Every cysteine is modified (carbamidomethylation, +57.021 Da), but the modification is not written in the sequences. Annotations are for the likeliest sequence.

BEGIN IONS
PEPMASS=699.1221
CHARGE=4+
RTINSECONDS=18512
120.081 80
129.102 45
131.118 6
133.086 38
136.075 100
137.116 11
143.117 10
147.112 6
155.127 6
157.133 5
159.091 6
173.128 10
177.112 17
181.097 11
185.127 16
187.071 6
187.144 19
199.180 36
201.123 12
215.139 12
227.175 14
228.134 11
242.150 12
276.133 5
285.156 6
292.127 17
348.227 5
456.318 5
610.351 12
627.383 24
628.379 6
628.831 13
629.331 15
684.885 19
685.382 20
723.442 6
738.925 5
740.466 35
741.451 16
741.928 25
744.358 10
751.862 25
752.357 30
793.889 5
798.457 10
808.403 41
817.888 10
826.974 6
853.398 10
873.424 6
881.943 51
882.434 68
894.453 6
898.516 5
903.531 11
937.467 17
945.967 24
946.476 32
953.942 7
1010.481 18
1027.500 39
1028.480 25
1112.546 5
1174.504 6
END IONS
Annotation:
147.112 y1 +K
628.831 y9++
751.862 y11++ +MD
808.403 y12++ +I
881.943 y13++ +F
945.967 y14++ +Q
1027.500 y15++ +Y
1112.546 y17++ +GI
456.318 b4
627.383 b6 +NG
740.466 b7 +I
903.531 b8 +Y
129.102 y1-H2O
873.424 y13-NH3++
937.467 y14-NH3++
610.351 b6-NH3
723.442 b7-NH3
187.144 internal IT-CO
215.139 internal IT
228.134 internal LN
276.133 internal QF
285.156 internal LNG
292.127 internal YQ
120.081 imm(F)
136.075 imm(Y)
629.331 y9++ 13C
752.357 y11++ 13C
946.476 y14++ 13C
Potential peptides: {"KITLNGIYQFIMDRFPFYRENK": "probable"}
Calculated mass: 2792.4472 Da | Matched intensity: 58% | Protein match: Forkhead box protein C2 (FOXC2, Q99958) | Protein's organism: Homo sapiens | Measured neutral mass: 2792.459 Da

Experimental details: The biological source of the sample is Homo sapiens. The study compares protein turnover and steady-state protein levels between the diploid RPE-1 cell line and a trisomic derivative. Fully SILAC-labelled cells were pulsed with azidohomoalanine (AHA) and chased for several time points, and steady-state levels were compared by standard SILAC mixing of the two cell lines. Experimental condition: material: cells. Enzyme used for proteolysis: trypsin. Precursors were fragmented using HCD.